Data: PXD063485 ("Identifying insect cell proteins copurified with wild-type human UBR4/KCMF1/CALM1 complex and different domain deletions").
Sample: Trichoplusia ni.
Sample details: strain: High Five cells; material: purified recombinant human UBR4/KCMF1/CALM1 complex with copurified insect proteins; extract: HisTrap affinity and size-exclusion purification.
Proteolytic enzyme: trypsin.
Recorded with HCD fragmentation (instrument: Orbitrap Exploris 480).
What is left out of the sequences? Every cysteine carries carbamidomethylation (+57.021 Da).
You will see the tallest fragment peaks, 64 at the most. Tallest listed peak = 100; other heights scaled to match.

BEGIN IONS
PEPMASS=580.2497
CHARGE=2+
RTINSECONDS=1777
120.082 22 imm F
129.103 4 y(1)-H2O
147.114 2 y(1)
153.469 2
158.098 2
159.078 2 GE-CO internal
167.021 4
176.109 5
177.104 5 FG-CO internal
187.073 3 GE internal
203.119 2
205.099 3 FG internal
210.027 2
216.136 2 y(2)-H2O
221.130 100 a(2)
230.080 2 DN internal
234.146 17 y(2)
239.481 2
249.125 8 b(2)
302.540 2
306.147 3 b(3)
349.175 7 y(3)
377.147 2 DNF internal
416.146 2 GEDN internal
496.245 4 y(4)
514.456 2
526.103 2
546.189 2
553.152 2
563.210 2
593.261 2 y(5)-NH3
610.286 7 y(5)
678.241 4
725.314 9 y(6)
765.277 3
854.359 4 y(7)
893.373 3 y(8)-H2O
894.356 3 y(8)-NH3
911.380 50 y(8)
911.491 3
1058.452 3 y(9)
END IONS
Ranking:
1. TFGEDNFDSK: 99%
Mods: none; Formula: C50H70N12O20; Precursor error: +1.6 ppm; Intensity explained: 88%; Bonds covered: 9 of 9; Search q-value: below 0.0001; Species: Trichoplusia ni; Precursor neutral mass: 1158.485 Da